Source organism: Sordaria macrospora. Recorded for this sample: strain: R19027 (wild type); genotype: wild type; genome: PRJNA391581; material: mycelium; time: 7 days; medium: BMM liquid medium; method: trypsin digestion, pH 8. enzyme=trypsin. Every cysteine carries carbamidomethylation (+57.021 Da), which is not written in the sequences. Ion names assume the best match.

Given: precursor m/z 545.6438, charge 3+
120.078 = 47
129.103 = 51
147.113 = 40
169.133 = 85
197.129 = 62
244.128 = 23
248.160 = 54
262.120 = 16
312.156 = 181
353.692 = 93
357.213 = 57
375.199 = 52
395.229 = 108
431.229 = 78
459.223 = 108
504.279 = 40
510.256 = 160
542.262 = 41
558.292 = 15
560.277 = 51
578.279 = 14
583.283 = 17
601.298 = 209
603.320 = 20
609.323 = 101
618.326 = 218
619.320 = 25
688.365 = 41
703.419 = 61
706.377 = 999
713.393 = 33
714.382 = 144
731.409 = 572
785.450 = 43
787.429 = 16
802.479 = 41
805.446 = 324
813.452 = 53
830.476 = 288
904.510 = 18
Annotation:
706.377 y6
731.409 b6
805.446 y7
830.476 b7
618.326 b5
601.298 b5-NH3
312.156 internal PVD
510.256 y4
714.382 b6-NH3
395.229 y3
459.223 internal PVDF
609.323 y5
353.692 y6++
169.133 internal VP-CO
197.129 internal VP
357.213 b3
248.160 y2
813.452 b7-NH3
129.103 y1-H2O
120.078 imm F
802.479 a7
688.365 y6-H2O
504.279 b4
147.113 y1
713.393 b6-H2O
244.128 b2
904.510 y8
262.120 internal FN
787.429 y7-H2O
Potential peptides:
#1 KDLFNLVVPVDFTK - 0.99
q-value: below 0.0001 | Protein match: UDP-glucose:glycoprotein glucosyltransferase (SMACR_03536, A0A8S9A3Y6) | Taxon: Sordaria macrospora | Order not shown by the fragments: K1-D2